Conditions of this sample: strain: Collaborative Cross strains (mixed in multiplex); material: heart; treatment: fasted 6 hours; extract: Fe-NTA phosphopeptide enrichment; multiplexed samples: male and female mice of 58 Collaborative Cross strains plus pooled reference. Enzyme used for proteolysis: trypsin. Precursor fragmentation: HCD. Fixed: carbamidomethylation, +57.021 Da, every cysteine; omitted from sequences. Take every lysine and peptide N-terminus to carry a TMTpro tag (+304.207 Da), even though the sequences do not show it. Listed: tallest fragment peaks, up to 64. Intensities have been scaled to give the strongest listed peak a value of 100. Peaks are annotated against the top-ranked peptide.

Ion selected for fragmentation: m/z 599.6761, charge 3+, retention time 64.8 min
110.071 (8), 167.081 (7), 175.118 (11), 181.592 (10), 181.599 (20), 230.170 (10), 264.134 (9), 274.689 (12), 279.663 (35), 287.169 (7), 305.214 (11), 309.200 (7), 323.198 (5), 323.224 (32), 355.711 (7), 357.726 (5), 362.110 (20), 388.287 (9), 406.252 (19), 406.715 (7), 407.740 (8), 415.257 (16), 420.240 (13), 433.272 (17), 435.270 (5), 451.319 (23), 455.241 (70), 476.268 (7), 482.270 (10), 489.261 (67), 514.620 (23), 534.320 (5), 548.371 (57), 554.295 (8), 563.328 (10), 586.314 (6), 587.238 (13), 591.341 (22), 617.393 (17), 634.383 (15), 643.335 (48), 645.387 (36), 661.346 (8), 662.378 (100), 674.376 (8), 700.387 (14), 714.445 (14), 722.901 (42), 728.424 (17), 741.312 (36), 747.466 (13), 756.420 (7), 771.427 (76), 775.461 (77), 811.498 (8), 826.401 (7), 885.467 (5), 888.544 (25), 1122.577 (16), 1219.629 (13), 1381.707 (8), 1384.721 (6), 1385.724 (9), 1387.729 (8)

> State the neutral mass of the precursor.
1796.006 Da; that is (m/z − 1.00728) times 3.

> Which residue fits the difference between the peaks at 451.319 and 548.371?
Difference 97.052, in line with proline (P) (residue mass 97.053).

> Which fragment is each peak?
274.69 y2++, 305.21 cleaved tag, 309.20 y3-H3PO4++, 357.73 y4-H3PO4++, 362.11 PPS(ph) internal, 406.25 y5-H3PO4++, 406.72 y4++, 433.27 b1, 451.32 y1, 455.24 y5++, 534.32 b2, 548.37 y2, 591.34 b3, 617.39 y3-H3PO4, 634.38 a4, 662.38 b4, 714.45 y4-H3PO4, 747.47 a5, 775.46 b5, 811.50 y5-H3PO4, 888.54 b6

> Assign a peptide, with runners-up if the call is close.
QTGAILPPS(ph)PK
P(correct): 99%
Lower-ranked matches: -

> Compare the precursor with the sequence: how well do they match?
By calculation the m/z is 599.6771, which means an error of -1.6 ppm.

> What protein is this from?
Lipoamide acyltransferase component of branched-chain alpha-keto acid dehydrogenase complex, mitochondrial (Dbt, P53395), residues 212 to 222.